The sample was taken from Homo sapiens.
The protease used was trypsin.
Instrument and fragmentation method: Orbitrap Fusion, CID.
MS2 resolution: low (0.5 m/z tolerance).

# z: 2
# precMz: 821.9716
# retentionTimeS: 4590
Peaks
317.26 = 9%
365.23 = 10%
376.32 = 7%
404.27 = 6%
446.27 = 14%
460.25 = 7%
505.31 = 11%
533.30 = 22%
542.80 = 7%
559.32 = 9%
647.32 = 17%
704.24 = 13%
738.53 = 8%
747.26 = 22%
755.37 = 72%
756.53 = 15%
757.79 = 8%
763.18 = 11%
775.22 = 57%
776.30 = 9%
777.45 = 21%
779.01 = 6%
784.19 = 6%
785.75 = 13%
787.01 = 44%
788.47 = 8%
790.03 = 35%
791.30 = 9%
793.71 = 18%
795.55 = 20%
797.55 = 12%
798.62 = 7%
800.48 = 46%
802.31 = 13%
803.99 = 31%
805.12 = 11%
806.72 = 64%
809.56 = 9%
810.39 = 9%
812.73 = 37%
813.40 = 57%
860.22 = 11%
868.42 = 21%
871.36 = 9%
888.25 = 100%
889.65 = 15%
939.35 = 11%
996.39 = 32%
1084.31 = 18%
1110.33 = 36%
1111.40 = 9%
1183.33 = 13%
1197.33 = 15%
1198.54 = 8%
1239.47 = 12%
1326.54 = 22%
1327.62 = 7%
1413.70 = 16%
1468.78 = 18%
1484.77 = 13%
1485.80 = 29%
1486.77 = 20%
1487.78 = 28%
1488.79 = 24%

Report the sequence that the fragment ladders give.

Precursor: m/z 821.9716; charge: 2+; neutral mass: 1641.929 Da.

y series (read from the C-terminus; start 19.018, water plus a proton):
y ion 460.25: +441.23 = a stretch of undetermined residues
y ion 559.32: +99.07 = V
y ion 755.37: +196.05 = perhaps P + V (order unknown)
y ion 868.42: +113.05 = L/I
y ion 939.35: +70.93 = A
y ion 996.39: +57.04 = G
y ion 1110.33: +113.94 = N
y ion 1239.47: +129.14 = E
y ion 1326.54: +87.07 = S
Gap between the last y ion and the whole peptide (MH+): 316.40 = S with the terminal +229.16

b series (read from the N-terminus; start 1.007, a proton):
b1 317.26: +316.25 = S with the terminal +229.16
b2 404.27: +87.01 = S
b3 533.30: +129.03 = E
b4 647.32: +114.02 = N
b5 704.24: +56.92 = G
b6 775.22: +70.98 = A
b7 888.25: +113.03 = L/I
b9 1084.31: +196.06 = perhaps P + V (order unknown)
b10 1183.33: +99.02 = V
b ion 1468.78: +285.45 = perhaps E + R, or V + W (order unknown)
The gap from the last b ion to the whole peptide (MH+, less water) is 156.15, which corresponds to R

Combined: (tmt)-SSENGAL<gap 196.06>V<gap 285.45>R. These steps give only the mass of each gap. I and L are not distinguished.

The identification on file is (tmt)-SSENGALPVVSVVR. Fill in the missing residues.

196.06: PV, 196.121 by calculation
285.45: SVV, 285.169 by calculation
Calculated mass 1641.925 Da; observed 1641.929 Da.

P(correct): 0.99
Annotated peaks: 317.26 b1, 376.32 a2, 404.27 b2, 460.25 y4, 505.31 a3, 533.30 b3, 559.32 y5, 647.32 b4, 704.24 b5, 747.26 a6, 755.37 y7, 756.53 y7 isotope, 775.22 b6, 776.30 b6 isotope, 812.73 prec-H2O++, 868.42 y8, 871.36 b7-NH3, 888.25 b7, 939.35 y9, 996.39 y10, 1084.31 b9, 1110.33 y11, 1111.40 y11 isotope, 1183.33 b10, 1239.47 y12, 1326.54 y13, 1327.62 y13 isotope, 1468.78 b13